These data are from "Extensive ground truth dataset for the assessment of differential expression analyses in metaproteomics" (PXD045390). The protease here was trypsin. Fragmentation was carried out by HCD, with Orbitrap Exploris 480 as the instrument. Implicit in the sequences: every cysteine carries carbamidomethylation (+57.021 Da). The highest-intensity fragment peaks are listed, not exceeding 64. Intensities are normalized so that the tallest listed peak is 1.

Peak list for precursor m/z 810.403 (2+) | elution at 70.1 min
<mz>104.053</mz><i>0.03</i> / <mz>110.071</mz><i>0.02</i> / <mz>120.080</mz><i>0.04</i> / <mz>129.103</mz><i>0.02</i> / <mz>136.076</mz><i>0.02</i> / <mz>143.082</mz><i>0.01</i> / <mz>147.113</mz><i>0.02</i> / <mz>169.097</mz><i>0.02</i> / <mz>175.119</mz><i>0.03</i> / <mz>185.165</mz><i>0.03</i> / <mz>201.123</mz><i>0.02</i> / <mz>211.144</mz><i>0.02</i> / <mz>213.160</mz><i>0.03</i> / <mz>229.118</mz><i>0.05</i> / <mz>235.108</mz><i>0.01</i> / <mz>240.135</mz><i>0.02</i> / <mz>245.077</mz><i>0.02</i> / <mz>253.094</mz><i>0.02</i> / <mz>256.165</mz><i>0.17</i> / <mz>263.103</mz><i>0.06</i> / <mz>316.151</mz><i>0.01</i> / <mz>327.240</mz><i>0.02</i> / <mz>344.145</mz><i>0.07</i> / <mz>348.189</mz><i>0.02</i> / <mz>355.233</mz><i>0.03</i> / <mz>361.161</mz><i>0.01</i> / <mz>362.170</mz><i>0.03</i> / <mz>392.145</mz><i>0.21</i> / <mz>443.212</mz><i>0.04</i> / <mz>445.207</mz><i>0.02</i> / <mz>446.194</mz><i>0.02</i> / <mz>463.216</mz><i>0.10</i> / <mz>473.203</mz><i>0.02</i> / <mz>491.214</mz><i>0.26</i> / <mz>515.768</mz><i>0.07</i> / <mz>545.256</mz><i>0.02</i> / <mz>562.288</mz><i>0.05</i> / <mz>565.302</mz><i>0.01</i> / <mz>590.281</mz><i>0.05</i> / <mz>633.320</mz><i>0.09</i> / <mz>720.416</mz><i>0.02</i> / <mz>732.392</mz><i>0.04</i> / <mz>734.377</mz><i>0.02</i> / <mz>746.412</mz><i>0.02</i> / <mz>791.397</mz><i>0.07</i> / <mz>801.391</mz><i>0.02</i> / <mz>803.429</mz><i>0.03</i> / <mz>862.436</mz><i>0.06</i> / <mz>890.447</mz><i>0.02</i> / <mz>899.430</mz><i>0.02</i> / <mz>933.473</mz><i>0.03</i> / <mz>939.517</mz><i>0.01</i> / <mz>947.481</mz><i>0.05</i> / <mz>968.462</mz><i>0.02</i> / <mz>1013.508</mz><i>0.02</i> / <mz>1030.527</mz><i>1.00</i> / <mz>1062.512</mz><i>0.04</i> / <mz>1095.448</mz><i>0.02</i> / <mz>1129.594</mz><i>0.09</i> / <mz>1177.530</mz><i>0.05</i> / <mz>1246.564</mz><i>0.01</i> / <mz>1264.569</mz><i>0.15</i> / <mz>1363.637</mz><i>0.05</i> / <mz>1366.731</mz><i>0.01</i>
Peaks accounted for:
mz,ion
120.080,imm F
143.082,internal AA
169.097,internal PA
175.119,y1
201.123,internal EV-28
229.118,internal EV
235.108,a2
240.135,internal PAA
245.077,internal DE
263.103,b2
344.145,internal DEV
392.145,b3
443.212,internal DEVV
463.216,a4
473.203,b4-18
491.214,b4
515.768,y11^2
562.288,a5
565.302,y12^2
590.281,b5
734.377,y7
791.397,y8
801.391,prec-18^2
862.436,y9
933.473,y10
1013.508,y11-17
1030.527,y11
1129.594,y12
Best candidate: FDEVVPAAGSTNSAVR, probability 99%
Molecular formula: C69H110N20O25
Intensity explained: 67%
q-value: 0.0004
Observed mass: 1618.791 Da